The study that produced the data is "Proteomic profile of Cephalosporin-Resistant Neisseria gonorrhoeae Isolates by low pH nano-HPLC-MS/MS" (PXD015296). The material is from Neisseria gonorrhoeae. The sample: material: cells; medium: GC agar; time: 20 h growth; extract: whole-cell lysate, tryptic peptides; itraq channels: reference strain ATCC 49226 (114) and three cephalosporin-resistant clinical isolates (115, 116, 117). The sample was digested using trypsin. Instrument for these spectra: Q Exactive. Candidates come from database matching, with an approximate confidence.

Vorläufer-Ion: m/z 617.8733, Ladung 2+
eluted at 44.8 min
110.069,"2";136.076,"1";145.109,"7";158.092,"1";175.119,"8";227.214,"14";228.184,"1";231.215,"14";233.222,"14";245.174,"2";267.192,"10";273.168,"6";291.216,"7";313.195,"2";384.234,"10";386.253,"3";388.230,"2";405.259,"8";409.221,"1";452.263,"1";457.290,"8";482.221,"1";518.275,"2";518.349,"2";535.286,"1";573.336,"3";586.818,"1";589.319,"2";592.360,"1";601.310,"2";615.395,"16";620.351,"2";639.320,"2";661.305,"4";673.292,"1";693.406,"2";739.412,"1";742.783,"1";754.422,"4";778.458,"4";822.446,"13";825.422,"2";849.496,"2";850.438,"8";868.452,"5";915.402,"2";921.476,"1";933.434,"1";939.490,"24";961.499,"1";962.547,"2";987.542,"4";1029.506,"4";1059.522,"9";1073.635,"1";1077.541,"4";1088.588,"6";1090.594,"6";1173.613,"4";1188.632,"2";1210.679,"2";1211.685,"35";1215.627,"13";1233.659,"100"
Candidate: [iTRAQ4plex]-QLAYPINK[iTRAQ4plex] - 90%
Elemental formula: C52[13C]6H95N13[15N]2O14
Monoisotopic mass: 1233.7325 Da
Precursor mass error: -0.4 ppm
Matched intensity: 16%
Backbone bonds with an ion: 6 of 7
Neutral mass: 1233.732 Da
Marked peaks: 291.216 -> y1; 405.259 -> y2; 615.395 -> y4; 778.458 -> y5; 849.496 -> y6; 273.168 -> b1; 386.253 -> b2; 457.290 -> b3; 620.351 -> b4; 388.230 -> y2-17; 245.174 -> a1; 592.360 -> a4; 136.076 -> immonium Y; 145.109 -> tag ion